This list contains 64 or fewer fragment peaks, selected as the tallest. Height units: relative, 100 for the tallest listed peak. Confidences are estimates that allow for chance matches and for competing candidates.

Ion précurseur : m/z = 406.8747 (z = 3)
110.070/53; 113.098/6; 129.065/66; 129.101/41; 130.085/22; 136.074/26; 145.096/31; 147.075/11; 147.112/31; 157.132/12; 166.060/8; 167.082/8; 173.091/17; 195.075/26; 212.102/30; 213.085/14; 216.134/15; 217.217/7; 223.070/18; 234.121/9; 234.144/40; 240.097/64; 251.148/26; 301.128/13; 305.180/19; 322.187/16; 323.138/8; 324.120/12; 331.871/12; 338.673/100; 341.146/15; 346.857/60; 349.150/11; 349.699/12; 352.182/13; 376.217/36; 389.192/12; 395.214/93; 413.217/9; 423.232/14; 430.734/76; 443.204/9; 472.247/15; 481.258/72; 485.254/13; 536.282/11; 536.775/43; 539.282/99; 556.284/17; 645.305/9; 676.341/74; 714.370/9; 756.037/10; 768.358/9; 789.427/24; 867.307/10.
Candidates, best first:
* EQTALHYAASK - very high, 99%
Modified residues: none
Formula: C53H83N15O18
Calculated monoisotopic mass: 1217.6041 Da
Bond coverage: 9 of 10
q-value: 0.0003
What each peak is: H immonium (110.070), y1-H2O (129.101), y1-NH3 (130.085), Y immonium (136.074), internal TA-CO (145.096), y1 (147.112), internal TA (173.091), y2-H2O (216.134), y2 (234.144), b2-H2O (240.097), internal LH (251.148), internal HY (301.128), y3 (305.180), internal ALH (322.187), y6^2 (338.673), b3-H2O (341.146), y4 (376.217), y7^2 (395.214), internal TALH (423.232), y8^2 (430.734), internal HYAA (443.204), y9-H2O^2 (472.247), y9^2 (481.258), y10-H2O^2 (536.282), y10-NH3^2 (536.775), y5 (539.282), y6 (676.341), y7 (789.427)

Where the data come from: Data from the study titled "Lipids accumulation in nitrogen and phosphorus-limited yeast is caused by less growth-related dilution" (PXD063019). The study covers Yarrowia lipolytica and Rhodotorula toruloides. Recorded for this sample: strain: IFO0880; material: cells; method: label-free data-dependent acquisition, Orbitrap Fusion Lumos. enzyme=trypsin. The technique used to fragment the peptides was HCD.